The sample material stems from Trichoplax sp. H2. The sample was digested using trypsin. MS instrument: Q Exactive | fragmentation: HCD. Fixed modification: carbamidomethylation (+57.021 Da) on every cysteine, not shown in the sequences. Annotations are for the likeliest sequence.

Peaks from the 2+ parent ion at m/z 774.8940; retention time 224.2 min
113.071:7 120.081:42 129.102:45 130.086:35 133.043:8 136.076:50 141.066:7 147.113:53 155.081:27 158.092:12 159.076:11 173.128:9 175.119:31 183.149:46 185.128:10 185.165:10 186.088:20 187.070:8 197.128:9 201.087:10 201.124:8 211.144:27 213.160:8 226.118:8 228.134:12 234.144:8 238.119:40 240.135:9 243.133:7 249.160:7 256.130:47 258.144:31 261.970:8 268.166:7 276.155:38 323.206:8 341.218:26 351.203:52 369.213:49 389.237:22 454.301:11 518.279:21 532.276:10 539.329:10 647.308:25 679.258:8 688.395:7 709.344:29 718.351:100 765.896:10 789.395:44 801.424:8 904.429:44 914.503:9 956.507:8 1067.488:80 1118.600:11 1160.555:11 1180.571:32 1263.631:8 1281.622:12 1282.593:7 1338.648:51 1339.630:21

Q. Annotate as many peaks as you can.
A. y1-H2O = 129.10 | y1-NH3 = 130.09 | imm. Y = 136.08 | int. GT-H2O = 141.07 | y1 = 147.11 | int. PG = 155.08 | int. GT = 159.08 | a2 = 183.15 | int. DA = 187.07 | int. AE = 201.09 | b2 = 211.14 | int. PGT-H2O = 238.12 | int. EI = 243.13 | int. PGT = 256.13 | y2-H2O = 258.14 | b3 = 268.17 | y2 = 276.16 | a4 = 341.22 | b4-H2O = 351.20 | b4 = 369.21 | y3 = 389.24 | y4 = 518.28 | int. PGTIY = 532.28 | y13-H2O^2+ = 709.34 | y7 = 789.40 | y8 = 904.43 | y9 = 1067.49 | b11 = 1160.56 | y10 = 1180.57 | y11 = 1281.62 | y12 = 1338.65

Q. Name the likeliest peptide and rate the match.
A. LPGTIYDAAEEIEK, probability 99%

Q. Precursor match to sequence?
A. Since the calculated m/z is 774.8932, the error works out to +1.0 ppm.

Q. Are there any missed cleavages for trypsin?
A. It has none.

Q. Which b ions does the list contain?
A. b2, b3, b4 and b11.